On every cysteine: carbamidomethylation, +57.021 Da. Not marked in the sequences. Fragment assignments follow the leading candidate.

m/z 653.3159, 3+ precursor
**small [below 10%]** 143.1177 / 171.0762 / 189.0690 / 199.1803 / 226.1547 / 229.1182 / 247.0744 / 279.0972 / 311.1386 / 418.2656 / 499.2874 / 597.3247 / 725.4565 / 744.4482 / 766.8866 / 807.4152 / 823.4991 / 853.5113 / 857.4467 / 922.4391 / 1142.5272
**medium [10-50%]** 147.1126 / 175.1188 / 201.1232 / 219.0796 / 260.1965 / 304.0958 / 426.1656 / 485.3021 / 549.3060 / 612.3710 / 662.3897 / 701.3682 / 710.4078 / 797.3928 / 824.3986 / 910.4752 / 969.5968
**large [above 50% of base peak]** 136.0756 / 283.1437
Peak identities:
136.0756  Y immonium
283.1437  a2+
969.5968  y8+
147.1126  y1+
304.0958  internal-DMG
485.3021  y8++
426.1656  b3+
710.4078  internal-PKELEL
260.1965  y2+
701.3682  y12++
219.0796  internal-DM-CO
824.3986  y14++
247.0744  internal-DM
311.1386  b2+
226.1547  internal-PK
597.3247  internal-PKELE
279.0972  internal-YD
744.4482  y6+
189.0690  internal-MG
766.8866  y13++
Peptide: FYDMGMEDPKELELLK - 90%
Molecular formula: C88H136N18O28S2; Calculated mass: 1956.9213 Da; Mass error: +2.3 ppm; Share of listed intensity explained: 68%; Bonds covered: 7 of 15; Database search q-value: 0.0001; Protein: Pyrophosphate--fructose 6-phosphate 1-phosphotransferase (pfp, L7VQ55); Position in protein: 55-70

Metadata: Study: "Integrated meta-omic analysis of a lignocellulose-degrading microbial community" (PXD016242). Sample details: organism: SEM1b microbial consortium (Ruminiclostridium thermocellum, Coprothermobacter proteolyticus, Methanothermobacter thermautotrophicus and others); material: cells from culture; medium: spruce cellulose medium; time: 13 h. Cleaved with trypsin. The mass spectrometer used was Q Exactive, with HCD as the fragmentation method.